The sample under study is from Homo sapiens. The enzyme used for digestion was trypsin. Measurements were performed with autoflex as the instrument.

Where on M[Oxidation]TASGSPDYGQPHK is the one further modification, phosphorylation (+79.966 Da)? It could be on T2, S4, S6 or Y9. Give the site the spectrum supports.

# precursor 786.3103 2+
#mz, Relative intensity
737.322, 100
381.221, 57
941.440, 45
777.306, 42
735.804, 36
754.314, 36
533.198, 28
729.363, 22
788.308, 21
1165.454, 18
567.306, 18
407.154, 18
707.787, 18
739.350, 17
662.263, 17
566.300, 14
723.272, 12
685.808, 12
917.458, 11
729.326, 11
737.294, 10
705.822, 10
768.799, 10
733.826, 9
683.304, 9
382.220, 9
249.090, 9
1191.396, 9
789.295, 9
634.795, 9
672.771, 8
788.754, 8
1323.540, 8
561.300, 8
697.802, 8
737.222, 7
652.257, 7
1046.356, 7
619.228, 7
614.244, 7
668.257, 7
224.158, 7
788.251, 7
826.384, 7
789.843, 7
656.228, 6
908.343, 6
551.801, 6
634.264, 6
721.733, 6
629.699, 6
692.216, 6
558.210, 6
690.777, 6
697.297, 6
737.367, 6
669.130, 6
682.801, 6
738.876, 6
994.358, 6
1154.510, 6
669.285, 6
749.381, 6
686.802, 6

Compatible with b4 at 407.154 and y10 at 1165.454: S6. Not compatible: S4. Localization to S6 is in line with y6 at 729.363 and y8 at 941.440; localization to Y9 is not. It is S6, and not T2, that fits b4 at 407.154, y12++ at 662.263 and y10 at 1165.454. The modification is located at S6, i.e. M[Oxidation]TASGS[Phospho]PDYGQPHK.

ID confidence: high, 99%
Fragment annotation: 249.09 = b2 | 381.22 = y3 | 407.15 = b4 | 533.20 = b6-H3PO4 | 566.30 = y5 | 662.26 = y12++ | 729.36 = y6 | 737.32 = prec-H3PO4++ | 754.31 = prec-CH4SO++ | 777.31 = prec-H2O++ | 826.38 = y7-H2O | 908.34 = b9-H3PO4 | 941.44 = y8 | 1154.51 = y11-H3PO4 | 1165.45 = y10 | 1191.40 = b11 | 1323.54 = y12